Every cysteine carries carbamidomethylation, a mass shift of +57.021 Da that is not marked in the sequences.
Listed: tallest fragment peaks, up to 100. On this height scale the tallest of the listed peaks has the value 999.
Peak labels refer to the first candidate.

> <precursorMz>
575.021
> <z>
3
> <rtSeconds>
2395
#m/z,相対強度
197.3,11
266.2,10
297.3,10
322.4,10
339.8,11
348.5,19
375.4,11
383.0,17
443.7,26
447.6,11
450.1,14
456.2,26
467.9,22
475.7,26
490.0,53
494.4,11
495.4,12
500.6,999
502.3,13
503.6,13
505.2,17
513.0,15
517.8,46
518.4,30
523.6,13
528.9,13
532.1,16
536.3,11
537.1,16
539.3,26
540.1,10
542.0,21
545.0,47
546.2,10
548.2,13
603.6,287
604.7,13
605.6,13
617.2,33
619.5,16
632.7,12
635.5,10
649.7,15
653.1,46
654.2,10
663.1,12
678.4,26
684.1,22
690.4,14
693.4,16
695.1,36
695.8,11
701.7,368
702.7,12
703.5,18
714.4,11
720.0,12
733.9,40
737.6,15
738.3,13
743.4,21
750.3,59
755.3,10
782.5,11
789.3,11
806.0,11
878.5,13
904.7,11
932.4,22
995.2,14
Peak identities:
695.1,y6
603.6,y11++
653.1,y12++
701.7,y13++
467.9,y13+++
500.6,y14+++
518.4,b5
617.2,b6
678.4,y6-NH3
ID: [-17.0265]-QLPPVVPVSKPGPLRR, 98%
Modifications: cyclisation to pyroglutamate on the N-terminus | Formula: C80H135N23O19 | Calculated monoisotopic mass: 1722.0305 Da | Share of listed intensity explained: 64% | Backbone bonds with an ion: 6 of 15 | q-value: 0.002 | Source protein: Telethonin (Tcap, O70548) | Location: 139-154 | Precursor neutral mass: 1722.041 Da

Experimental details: Sample: Mus musculus. The sample: material: heart ventricle lysate. The enzyme used for digestion was trypsin. MS instrument: LTQ Orbitrap Discovery | fragmentation: CID. Fragments were measured at unit resolution, so match them within 0.5 m/z.